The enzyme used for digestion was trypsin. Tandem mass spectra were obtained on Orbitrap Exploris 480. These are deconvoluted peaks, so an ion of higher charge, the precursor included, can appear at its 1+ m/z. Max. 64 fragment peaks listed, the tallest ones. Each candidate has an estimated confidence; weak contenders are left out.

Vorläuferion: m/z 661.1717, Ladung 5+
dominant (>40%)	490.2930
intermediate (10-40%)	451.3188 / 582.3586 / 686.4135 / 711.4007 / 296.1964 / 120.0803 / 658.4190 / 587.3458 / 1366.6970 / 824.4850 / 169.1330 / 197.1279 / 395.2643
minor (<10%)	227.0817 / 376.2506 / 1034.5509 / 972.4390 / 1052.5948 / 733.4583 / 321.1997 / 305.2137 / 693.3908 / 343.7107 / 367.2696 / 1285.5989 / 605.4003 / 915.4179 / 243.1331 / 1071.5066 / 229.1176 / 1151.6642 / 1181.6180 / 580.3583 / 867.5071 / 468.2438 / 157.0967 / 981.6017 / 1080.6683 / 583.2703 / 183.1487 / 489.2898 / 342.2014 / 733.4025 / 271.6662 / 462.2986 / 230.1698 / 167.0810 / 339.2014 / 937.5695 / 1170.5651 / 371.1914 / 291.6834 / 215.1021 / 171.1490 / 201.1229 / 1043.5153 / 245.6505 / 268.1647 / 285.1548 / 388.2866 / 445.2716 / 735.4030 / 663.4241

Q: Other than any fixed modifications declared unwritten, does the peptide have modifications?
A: Yes, this peptide has a TMTpro tag on the N-terminus and a TMTpro tag on K26.

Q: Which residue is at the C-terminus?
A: Lysine, written K.

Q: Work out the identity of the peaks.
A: immonium F = 120.0803 | int(GV) = 157.0967 | int(PV-28) = 169.1330 | int(PV) = 197.1279 | int(DL-28) = 201.1229 | int(VD) = 215.1021 | int(DL) = 229.1176 | int(LE) = 243.1331 | int(PIG) = 268.1647 | int(QGV) = 285.1548 | y2^2+ = 291.6834 | int(VPV) = 296.1964 | tag ion = 305.2137 | int(PIGA) = 339.2014 | int(DLL) = 342.2014 | int(IGAE) = 371.1914 | b1 = 376.2506 | int(VPVV) = 395.2643 | y1 = 451.3188 | a2 = 462.2986 | int(PIGAE) = 468.2438 | b2 = 490.2930 | y2 = 582.3586 | int(PIGAED) = 583.2703 | b3 = 587.3458 | int(PVVVPI) = 605.4003 | a4 = 658.4190 | b4 = 686.4135 | y3-18 = 693.3908 | y3 = 711.4007 | y4 = 824.4850 | y5 = 937.5695 | b7 = 981.6017 | y6 = 1052.5948 | b8 = 1080.6683 | y7 = 1151.6642

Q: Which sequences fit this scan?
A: [TMTpro]-ANPVPVVVPIGAEDGFQGVVDLLEMK[TMTpro] - near certain, 99%

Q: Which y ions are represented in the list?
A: y1, y2, y3, y4, y5, y6 and y7.